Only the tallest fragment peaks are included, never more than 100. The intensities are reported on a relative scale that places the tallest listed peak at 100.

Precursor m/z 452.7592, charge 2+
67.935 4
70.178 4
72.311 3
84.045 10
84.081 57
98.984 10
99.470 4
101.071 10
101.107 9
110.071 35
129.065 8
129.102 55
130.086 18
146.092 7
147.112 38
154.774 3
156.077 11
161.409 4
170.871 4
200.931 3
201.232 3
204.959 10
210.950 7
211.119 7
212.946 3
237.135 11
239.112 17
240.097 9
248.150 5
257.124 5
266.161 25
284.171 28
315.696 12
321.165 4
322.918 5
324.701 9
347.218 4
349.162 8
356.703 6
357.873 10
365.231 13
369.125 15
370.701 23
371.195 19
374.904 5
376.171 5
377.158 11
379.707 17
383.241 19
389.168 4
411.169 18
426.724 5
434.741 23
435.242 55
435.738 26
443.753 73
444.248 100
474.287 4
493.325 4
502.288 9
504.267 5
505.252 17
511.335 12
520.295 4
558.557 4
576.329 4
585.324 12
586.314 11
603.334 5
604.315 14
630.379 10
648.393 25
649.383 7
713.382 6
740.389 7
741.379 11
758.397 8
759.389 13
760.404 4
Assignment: QQHKVHK, almost certain, 99%
Mods: none | Cleavages seen: 5 of 6 | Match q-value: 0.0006 | Source protein: THO complex subunit 2 (THOC2, Q8NI27) | Organism: Homo sapiens | Stretches of unproven order: none
Assignments: 444.248 = parent-NH3++, 443.753 = parent-H2O++, 84.081 = immonium K-NH3, 129.102 = y1-H2O, 147.112 = y1, 110.071 = immonium H, 284.171 = y2, 648.393 = y5, 266.161 = y2-H2O, 370.701 = b6-H2O++, 371.195 = b6-NH3++, 383.241 = y3, 130.086 = y1-NH3, 239.112 = b2-H2O, 505.252 = b4-NH3, 379.707 = b6++, 604.315 = b5-NH3, 365.231 = y3-H2O, 511.335 = y4, 377.158 = b3-NH3, 741.379 = b6-NH3, 237.135 = int. VH, 84.045 = immonium Q-NH3, 101.071 = a1, 101.107 = immonium K, 324.701 = y5++, 240.097 = b2-NH3, 502.288 = int. HKVH, 758.397 = b6, 740.389 = b6-H2O, 603.334 = b5-H2O, 376.171 = b3-H2O, 257.124 = b2, 504.267 = b4-H2O, 493.325 = y4-H2O

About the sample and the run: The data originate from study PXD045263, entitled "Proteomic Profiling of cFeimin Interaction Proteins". The biological material was derived from Homo sapiens. Enzymatic digestion was performed using trypsin. Note that the data were acquired on Orbitrap Fusion with HCD fragmentation.